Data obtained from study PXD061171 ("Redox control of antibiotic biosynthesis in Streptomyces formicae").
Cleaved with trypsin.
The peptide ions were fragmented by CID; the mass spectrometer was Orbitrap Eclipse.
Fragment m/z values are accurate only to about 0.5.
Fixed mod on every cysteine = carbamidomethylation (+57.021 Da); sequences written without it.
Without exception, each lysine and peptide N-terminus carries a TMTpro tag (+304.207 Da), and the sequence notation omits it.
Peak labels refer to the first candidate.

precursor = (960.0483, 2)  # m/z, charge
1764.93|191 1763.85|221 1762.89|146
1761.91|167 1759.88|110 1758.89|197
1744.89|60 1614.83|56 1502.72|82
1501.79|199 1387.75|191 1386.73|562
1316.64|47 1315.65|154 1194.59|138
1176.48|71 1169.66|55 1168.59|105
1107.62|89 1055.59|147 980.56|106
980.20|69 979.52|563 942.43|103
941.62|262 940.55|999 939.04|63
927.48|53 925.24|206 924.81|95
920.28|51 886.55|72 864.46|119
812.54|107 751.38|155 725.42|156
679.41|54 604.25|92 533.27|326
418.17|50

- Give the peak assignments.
  725.42 → y6
812.54 → y7 +S
940.55 → y9 +GA
1055.59 → y10 +D
1168.59 → y11 +L
1315.65 → y12 +F
1386.73 → y13 +A
1501.79 → y14 +D
418.17 → b1 +L
533.27 → b2 +D
604.25 → b3 +A
751.38 → b4 +F
864.46 → b5 +L
979.52 → b6 +D
1107.62 → b8 +GA
1194.59 → b9 +S
1744.89 → b14
1176.48 → b9-H2O
1614.83 → b13-NH3
941.62 → y9 13C
1169.66 → y11 13C
1316.64 → y12 13C
1387.75 → y13 13C
1502.72 → y14 13C

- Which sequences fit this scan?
  #1 LDAFLDGASPVQILR (prob. 99%)

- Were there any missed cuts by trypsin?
  No site was missed.

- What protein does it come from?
  D-lactate dehydrogenase (cytochrome) (KY5_0520, A0A291Q206), residues 258 to 272.

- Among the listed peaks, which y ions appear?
  y6, y7, y9, y10, y11, y12, y13 and y14.